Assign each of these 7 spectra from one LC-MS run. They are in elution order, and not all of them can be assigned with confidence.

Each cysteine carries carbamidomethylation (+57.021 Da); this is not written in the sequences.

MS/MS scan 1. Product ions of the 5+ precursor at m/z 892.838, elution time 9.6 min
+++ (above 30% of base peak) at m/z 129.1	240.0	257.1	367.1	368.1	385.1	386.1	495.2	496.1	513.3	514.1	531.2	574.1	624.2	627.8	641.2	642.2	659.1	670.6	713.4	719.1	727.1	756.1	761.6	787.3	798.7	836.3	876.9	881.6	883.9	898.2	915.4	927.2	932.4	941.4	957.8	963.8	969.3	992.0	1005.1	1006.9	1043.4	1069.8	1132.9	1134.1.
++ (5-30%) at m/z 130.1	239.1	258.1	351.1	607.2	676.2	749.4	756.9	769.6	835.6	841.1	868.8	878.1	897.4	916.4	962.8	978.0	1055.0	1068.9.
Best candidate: TNLHLQIHHHHQQQQQQQQQQQQQQQQQQQQQQQK - probable
Peaks accounted for: y2-H2O (257.1), y3-H2O (385.1), y4 (531.2), y5-H2O (641.2), y5 (659.1), y6 (787.3), b20^3 (841.1), b14^2 (876.9), b21^3 (883.9), y7-H2O (897.4), y7 (915.4), y7+i (916.4), b23^3 (969.3), b16^2 (1005.1), y8 (1043.4), b17^2 (1068.9), b18^2 (1132.9)

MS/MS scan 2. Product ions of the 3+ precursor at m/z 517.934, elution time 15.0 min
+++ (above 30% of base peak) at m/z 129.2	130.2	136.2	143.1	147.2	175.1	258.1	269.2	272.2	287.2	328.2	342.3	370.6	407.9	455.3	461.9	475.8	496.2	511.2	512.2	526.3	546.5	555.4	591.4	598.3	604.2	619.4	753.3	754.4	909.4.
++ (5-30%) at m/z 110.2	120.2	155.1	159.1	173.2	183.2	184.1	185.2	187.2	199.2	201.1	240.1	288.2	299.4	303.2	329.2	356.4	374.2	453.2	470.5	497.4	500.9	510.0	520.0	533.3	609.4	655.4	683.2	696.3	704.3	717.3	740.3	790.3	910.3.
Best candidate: GSGIGAAEGVGSISHPR - secure
Peaks accounted for: imm. H (110.2), y1 (175.1), b3-H2O (184.1), y2 (272.2), y11^3 (370.6), y9^2 (455.3), y4 (496.2), precursor-H2O^3 (512.2), y10^2 or b13-H2O^2 (520.0), y11^2 (555.4), y5 (609.4), y13^2 (619.4), y6 (696.3), y15^2 (704.3), y7 (753.3), y7+i (754.4), y9 (909.4), y9+i (910.3)

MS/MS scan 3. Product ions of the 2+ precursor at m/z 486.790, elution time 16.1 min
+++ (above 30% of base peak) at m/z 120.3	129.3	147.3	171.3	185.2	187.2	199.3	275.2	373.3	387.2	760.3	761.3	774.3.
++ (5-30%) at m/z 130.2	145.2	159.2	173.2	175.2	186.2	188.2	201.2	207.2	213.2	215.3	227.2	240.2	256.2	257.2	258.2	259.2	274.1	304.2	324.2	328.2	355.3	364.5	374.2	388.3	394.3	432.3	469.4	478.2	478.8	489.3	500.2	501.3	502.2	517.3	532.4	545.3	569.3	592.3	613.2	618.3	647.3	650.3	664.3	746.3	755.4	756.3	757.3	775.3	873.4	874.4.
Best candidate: VVGSELIQK - secure
Peaks accounted for: y1 (147.3), a2 (171.3), b2 (199.3), b3 (256.2), y2-H2O (257.2), y2-NH3 (258.2), y2 (275.2), y4 (501.3), y7 (774.3), y7+i (775.3), y8 (873.4), y8+i (874.4)

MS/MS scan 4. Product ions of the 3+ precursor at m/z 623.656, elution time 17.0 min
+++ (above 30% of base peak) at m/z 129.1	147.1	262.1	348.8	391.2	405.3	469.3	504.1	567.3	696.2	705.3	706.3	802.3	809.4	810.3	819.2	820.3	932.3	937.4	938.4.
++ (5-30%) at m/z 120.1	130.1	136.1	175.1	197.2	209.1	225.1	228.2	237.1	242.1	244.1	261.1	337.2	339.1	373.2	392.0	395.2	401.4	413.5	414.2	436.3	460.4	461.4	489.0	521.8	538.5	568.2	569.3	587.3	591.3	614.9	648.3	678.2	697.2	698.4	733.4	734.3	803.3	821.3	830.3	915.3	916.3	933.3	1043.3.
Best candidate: KAHVMEIQLNGGSIEDK - secure
Peaks accounted for: y1-H2O (129.1), y1 (147.1), y2 (262.1), b3 (337.2), b6^2 (348.8), y3 (391.2), b7^2 (405.3), b4 (436.3), b8-H2O^2 (460.4), b8^2 (469.3), y4 (504.1), b5 (567.3), b5+i (568.2), y11^2 (587.3), y5 (591.3), y6 (648.3), b6-H2O (678.2), b6 (696.2), b6+i (697.2), y7 (705.3), y7+i (706.3), b7 (809.4), b7+i (810.3), y8 (819.2), y8+i (820.3), y9 (932.3), y9+i (933.3), b8 (937.4), b8+i (938.4)

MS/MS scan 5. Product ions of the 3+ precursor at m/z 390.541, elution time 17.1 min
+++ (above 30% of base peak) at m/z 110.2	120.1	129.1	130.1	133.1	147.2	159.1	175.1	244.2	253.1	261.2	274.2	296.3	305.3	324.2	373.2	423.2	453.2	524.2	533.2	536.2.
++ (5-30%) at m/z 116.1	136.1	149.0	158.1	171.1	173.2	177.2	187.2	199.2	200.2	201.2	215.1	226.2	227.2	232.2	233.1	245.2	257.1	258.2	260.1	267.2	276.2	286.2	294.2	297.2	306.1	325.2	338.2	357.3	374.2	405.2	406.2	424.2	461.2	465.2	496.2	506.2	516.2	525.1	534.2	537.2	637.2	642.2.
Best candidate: SIHDAICVVR - uncertain; else SLHDALCVVR - uncertain
The sequence fits with Ile and with Leu.
Peaks accounted for (first sequence): imm. H (110.2), y1-NH3 (158.1), y1 (175.1), b2 (201.2), y2-NH3 (257.1), y2 (274.2), y5^2 or y8^3 (324.2), b3 (338.2), y3 (373.2), y3+i (374.2), b4 (453.2), b5-H2O (506.2), b5 (524.2), b5+i (525.1), y4 (533.2), y4+i (534.2)

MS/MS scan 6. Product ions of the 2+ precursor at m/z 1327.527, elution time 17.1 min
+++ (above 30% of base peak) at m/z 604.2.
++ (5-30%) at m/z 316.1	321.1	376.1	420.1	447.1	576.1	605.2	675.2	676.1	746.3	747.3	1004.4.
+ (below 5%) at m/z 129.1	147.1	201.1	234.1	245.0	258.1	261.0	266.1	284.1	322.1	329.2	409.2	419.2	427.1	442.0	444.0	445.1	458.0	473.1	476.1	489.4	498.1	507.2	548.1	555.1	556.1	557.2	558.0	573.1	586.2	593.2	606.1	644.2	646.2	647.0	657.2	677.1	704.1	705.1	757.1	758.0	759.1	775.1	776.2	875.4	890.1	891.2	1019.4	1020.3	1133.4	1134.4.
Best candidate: MEDAEQADEEDEEEEEAAPSVSSK - secure
Peaks accounted for: y1 (147.1), y2 (234.1), b2 (261.0), y3 (321.1), b3 (376.1), a4 (419.2), y4 (420.1), b4 (447.1), y5 (507.2), b5-H2O (558.0), b5 (576.1), y6-H2O (586.2), y6 (604.2), y6+i (605.2), y7-H2O (657.2), y7 (675.2), b6 (704.1), b6+i (705.1), y8 (746.3), b7 (775.1), b7+i (776.2), y9 (875.4), b8 (890.1), b8+i (891.2), y10 (1004.4), b9 (1019.4), b9+i (1020.3), y11 (1133.4)

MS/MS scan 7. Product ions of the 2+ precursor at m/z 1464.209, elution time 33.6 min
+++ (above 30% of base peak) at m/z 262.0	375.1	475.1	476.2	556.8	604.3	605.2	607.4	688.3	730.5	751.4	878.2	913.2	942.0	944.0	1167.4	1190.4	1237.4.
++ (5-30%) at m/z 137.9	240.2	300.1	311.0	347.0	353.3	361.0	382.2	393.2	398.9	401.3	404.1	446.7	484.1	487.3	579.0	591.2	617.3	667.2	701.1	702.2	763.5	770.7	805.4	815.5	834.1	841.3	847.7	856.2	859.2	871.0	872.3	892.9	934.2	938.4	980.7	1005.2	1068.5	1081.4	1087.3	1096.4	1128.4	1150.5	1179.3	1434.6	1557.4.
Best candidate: NM[Oxidation]ITGTSQADCAVLIVAAGTGEFEAGISK - probable
Peaks accounted for: b2 (262.0), y3 or a3 (347.0), b3 (375.1), y4 (404.1), y5 (475.1), y6 (604.3), b6-NH3 (617.3), y7 (751.4), a11 (1167.4), y13 (1237.4)

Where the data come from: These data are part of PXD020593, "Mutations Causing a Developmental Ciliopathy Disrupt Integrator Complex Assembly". The study covers Drosophila melanogaster and Homo sapiens. Recorded for this sample: strain: S2. Peptides were produced with trypsin as the protease. Mass spectrometer used: Orbitrap Fusion. Fragments were measured at unit resolution, so match them within 0.5 m/z.